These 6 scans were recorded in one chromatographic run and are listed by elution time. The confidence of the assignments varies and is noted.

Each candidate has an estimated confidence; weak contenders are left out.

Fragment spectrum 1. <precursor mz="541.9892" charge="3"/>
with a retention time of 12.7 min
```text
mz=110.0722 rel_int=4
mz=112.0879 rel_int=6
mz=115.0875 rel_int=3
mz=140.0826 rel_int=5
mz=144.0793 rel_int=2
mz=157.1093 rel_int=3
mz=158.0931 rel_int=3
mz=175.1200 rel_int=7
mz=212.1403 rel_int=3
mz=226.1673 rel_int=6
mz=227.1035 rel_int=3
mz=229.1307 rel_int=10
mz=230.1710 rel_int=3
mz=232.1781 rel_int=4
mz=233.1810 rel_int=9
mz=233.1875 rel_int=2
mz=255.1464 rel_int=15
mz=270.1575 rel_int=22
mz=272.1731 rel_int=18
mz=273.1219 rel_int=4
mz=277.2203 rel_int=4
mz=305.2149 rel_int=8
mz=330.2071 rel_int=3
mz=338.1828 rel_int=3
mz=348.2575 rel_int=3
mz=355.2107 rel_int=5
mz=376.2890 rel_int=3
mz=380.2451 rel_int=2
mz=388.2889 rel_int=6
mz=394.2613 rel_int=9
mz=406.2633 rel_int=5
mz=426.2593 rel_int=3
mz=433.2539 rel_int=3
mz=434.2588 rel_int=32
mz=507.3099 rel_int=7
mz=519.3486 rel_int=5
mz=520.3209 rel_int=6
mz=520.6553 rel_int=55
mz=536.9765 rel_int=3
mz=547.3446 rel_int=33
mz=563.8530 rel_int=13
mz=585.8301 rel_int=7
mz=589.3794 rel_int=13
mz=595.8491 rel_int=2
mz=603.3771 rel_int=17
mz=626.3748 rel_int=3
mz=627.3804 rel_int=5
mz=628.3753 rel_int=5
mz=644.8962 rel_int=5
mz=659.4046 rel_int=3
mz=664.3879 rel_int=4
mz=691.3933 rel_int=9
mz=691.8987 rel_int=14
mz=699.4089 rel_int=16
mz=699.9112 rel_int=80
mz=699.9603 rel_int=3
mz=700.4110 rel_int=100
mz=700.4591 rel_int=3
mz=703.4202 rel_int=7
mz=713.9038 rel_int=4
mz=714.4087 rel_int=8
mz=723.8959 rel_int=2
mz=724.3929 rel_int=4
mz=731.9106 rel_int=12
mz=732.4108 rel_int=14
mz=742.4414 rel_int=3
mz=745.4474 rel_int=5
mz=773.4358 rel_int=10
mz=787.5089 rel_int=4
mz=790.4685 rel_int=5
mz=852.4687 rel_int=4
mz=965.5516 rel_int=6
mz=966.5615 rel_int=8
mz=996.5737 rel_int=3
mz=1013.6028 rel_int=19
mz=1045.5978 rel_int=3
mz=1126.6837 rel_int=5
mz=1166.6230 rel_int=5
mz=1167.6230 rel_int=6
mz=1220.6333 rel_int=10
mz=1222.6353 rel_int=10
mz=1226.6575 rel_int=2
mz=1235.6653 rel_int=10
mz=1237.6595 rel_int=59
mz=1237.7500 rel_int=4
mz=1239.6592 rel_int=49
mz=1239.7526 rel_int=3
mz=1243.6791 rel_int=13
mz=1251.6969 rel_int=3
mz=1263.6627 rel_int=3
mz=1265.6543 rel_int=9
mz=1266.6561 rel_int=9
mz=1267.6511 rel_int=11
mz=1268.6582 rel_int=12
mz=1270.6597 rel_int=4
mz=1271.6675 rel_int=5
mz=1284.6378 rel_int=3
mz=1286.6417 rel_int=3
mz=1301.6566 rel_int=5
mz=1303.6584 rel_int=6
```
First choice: (+304.21)-ELPEK(+304.21)M(+15.99)PR
Match confidence: confident
Matched intensity: 26% | Bond coverage: 6 of 7 | Observed mass: 1622.946 Da | Residues the ladder does not order: P3-E4
Peak labels:
immonium R-NH3: 112.0879
y1-H2O: 157.1093
y1-NH3: 158.0931
y1: 175.1200
y2-NH3: 255.1464
y2: 272.1731
intact tag: 305.2149
y3-CH4SO: 355.2107
y4-CH4SO²⁺: 394.2613
a1: 406.2633
y4²⁺: 426.2593
b1: 434.2588
a2: 519.3486
p-CH4SO³⁺: 520.6553
b2: 547.3446
y7-CH4SO²⁺: 563.8530
y7²⁺: 595.8491
b5²⁺: 603.3771
a4: 745.4474
b4: 773.4358
y4-CH4SO: 787.5089

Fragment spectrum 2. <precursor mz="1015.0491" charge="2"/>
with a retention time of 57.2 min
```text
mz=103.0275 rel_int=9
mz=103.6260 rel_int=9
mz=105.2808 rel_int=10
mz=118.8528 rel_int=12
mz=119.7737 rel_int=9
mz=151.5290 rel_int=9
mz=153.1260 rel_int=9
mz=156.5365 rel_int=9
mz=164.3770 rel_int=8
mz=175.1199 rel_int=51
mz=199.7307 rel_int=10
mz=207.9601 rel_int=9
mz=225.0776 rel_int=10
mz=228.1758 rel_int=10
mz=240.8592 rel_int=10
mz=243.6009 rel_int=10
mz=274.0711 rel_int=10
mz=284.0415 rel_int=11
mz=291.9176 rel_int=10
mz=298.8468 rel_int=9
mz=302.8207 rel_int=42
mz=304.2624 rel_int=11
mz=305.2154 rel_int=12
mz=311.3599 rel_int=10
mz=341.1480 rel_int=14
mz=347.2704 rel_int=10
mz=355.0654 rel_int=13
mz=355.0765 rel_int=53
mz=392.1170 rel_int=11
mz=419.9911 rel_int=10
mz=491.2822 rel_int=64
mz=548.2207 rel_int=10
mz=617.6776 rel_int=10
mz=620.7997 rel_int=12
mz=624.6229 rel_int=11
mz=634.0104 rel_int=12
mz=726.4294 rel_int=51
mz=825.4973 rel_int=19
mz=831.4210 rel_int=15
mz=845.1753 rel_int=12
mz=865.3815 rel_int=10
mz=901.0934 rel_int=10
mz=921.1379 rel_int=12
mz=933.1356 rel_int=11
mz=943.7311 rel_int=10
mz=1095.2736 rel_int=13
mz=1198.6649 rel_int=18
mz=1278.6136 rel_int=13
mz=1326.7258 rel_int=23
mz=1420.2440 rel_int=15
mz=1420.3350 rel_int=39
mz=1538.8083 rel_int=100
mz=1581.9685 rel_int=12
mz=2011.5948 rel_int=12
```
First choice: (+304.21)-ADPDQMIEVPNNIIR
Match confidence: fairly confident
Matched intensity: 39% | Bond coverage: 6 of 14 | Observed mass: 2028.084 Da | Residues the ladder does not order: A1-D2, P3-D4, M6-E8, P10-I14
Peak labels:
y1: 175.1199
intact tag: 305.2154
internal PDQ: 341.1480
b2: 491.2822
y6: 726.4294
y7: 825.4973
b5: 831.4210
y10: 1198.6649
y11: 1326.7258
y13: 1538.8083

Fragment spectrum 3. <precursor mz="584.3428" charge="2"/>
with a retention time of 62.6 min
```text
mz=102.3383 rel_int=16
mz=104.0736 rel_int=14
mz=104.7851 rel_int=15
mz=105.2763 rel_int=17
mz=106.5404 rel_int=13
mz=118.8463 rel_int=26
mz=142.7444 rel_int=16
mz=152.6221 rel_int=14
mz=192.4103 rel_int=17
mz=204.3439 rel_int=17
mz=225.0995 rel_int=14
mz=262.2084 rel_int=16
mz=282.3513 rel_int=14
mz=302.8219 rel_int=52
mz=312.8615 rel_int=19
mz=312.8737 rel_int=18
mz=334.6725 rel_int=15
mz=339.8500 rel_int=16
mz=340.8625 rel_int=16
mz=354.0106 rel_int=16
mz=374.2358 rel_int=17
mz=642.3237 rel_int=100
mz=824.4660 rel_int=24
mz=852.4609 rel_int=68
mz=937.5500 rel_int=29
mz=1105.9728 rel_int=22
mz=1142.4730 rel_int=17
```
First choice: (+42.01)-AAAVTWIPLLA
Match confidence: tentative
Observed mass: 1166.671 Da
Peak labels:
b6: 642.3237
a8: 824.4660
b8: 852.4609

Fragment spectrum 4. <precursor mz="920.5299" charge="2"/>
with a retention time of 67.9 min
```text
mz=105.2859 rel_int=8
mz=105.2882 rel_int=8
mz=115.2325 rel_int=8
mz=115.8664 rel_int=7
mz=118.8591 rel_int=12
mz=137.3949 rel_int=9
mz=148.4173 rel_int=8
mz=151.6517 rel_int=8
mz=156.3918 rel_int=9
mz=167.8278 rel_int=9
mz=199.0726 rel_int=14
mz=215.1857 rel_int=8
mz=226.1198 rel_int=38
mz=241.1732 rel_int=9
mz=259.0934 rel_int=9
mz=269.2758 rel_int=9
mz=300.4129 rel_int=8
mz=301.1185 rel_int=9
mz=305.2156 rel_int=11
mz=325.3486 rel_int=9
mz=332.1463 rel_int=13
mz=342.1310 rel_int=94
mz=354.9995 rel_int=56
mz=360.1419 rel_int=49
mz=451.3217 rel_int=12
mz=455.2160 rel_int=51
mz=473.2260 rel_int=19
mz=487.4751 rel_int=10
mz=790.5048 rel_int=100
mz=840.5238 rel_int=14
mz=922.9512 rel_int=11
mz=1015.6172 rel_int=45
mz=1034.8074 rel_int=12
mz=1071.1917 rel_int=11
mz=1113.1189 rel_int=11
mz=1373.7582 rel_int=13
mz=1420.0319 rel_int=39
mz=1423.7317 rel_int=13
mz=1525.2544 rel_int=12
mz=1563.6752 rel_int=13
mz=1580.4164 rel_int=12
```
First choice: (+42.01)-TDTLLPAAPQPLEK(+304.21)
Match confidence: fairly confident
Matched intensity: 54% | Bond coverage: 6 of 13 | Observed mass: 1839.045 Da | Residues the ladder does not order: T1-D2, L5-A8, P9-Q10, P11-E13
Peak labels:
internal PQ: 226.1198
b2: 259.0934
intact tag: 305.2156
a3: 332.1463
b3-H2O: 342.1310
b3: 360.1419
y1: 451.3217
b4-H2O: 455.2160
b4: 473.2260
y4: 790.5048
y6: 1015.6172

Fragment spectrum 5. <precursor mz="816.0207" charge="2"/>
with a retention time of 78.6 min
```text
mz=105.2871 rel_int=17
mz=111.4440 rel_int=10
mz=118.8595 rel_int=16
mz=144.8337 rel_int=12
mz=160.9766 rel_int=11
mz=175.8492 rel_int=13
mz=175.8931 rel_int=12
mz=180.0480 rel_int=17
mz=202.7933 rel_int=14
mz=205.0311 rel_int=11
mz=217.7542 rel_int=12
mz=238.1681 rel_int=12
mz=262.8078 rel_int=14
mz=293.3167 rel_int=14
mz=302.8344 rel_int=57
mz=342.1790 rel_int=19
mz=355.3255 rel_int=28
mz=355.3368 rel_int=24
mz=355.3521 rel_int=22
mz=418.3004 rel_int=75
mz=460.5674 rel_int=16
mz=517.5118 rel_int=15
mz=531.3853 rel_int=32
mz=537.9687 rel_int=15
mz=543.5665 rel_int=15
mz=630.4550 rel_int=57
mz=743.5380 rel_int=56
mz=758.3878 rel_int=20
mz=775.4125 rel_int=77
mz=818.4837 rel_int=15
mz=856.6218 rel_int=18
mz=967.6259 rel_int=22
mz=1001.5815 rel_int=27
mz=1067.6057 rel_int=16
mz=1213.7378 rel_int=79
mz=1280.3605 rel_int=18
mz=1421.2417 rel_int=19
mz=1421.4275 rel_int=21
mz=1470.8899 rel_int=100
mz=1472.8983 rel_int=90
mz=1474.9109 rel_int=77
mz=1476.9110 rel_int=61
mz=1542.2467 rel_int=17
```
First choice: (+304.21)-LLVLLPVGYPSR
Match confidence: fairly confident
Matched intensity: 36% | Bond coverage: 5 of 11 | Observed mass: 1630.027 Da | Residues the ladder does not order: P6-R12
Peak labels:
y3-NH3: 342.1790
b1: 418.3004
b2: 531.3853
b3: 630.4550
b4: 743.5380
y7-NH3: 758.3878
y7: 775.4125
b5: 856.6218
y9: 1001.5815
y11: 1213.7378

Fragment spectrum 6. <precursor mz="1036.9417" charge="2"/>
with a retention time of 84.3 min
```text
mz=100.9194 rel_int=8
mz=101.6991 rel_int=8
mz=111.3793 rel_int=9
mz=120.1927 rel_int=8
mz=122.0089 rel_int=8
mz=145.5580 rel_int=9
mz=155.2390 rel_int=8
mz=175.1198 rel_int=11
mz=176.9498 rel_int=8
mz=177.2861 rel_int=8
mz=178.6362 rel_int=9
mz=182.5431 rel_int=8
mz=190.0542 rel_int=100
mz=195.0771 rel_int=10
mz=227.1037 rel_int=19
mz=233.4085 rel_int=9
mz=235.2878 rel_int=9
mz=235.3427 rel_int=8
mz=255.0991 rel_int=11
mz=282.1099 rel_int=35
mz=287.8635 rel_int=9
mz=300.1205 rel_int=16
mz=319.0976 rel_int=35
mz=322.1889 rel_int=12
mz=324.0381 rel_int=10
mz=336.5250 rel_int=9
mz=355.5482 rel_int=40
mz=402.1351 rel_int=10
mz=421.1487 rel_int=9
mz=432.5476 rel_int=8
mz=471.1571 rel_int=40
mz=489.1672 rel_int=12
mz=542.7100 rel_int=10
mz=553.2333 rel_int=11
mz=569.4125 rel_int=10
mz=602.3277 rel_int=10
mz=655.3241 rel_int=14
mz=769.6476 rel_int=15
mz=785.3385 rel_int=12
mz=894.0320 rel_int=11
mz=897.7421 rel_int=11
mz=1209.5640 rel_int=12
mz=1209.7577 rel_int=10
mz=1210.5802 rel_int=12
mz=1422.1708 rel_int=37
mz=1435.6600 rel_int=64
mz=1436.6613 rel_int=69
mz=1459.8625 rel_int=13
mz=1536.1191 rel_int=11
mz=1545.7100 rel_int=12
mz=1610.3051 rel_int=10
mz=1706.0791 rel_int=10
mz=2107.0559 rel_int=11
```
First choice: (+42.01)-M(+15.99)ETSMPEYYEVFGEFR
Match confidence: fairly confident
Matched intensity: 41% | Bond coverage: 7 of 15 | Observed mass: 2071.869 Da | Residues the ladder does not order: T3-M5, P6-E7, Y8-V11, F12-E14
Peak labels:
y1: 175.1198
b1: 190.0542
b2-CH4SO: 255.0991
b2: 319.0976
y2: 322.1889
b3-H2O: 402.1351
b4-H2O: 489.1672
internal PEYY: 553.2333
y5: 655.3241
y9: 1209.5640
y11: 1435.6600
y11 13C: 1436.6613

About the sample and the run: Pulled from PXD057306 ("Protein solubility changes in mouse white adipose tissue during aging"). The sample originates from Mus musculus. Recorded for this sample: run type: fraction series; material: white adipose tissue; fraction: basic pH reverse phase fraction 26. Protein digestion was performed with trypsin. The mass spectrometer used was Q Exactive HF, with HCD as the fragmentation method.